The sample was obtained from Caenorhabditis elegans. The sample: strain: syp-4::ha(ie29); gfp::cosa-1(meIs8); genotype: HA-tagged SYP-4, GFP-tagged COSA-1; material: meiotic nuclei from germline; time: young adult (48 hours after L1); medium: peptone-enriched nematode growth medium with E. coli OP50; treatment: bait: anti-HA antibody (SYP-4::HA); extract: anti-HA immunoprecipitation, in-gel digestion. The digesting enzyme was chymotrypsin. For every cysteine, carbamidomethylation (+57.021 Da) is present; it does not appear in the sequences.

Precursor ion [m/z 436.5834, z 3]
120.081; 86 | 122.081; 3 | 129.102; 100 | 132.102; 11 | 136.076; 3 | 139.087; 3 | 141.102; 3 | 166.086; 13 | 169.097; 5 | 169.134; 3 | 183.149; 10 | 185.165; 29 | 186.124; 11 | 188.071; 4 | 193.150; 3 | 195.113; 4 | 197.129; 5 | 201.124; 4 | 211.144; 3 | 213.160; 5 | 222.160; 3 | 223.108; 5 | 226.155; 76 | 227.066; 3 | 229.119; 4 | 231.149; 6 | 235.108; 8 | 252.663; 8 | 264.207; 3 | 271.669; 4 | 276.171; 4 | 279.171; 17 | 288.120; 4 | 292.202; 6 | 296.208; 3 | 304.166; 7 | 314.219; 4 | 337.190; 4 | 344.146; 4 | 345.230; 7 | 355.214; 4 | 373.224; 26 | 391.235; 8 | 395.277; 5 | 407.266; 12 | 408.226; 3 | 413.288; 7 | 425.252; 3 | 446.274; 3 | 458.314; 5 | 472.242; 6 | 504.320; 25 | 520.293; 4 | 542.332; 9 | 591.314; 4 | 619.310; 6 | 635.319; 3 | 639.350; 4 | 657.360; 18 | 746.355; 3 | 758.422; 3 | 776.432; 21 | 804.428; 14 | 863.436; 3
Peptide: GKKVEDFPKFL (99%)
PTMs: none; Monoisotopic mass: 1306.7285 Da; Mass error: -0.1 ppm; Bond coverage: 9 of 10; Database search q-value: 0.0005; From protein: Elongation factor 1-alpha (eef-1A.1, P53013); Protein's organism: Caenorhabditis elegans; Order taken from the database: G1-K2
Peaks accounted for: imm. F at 120.081, y(1) at 132.102, b(2)-NH3 at 169.097, b(2) at 186.124, y(4)^2 at 252.663, b(5)^2 at 271.669, y(2) at 279.171, b(3)-H2O at 296.208, b(3) at 314.219, int VED at 344.146, int FPK at 373.224, b(4)-H2O at 395.277, y(3) at 407.266, b(4) at 413.288, int KVED at 472.242, y(4) at 504.320, int FPKF at 520.293, b(5) at 542.332, b(6)-H2O at 639.350, b(6) at 657.360, a(7) at 776.432, b(7) at 804.428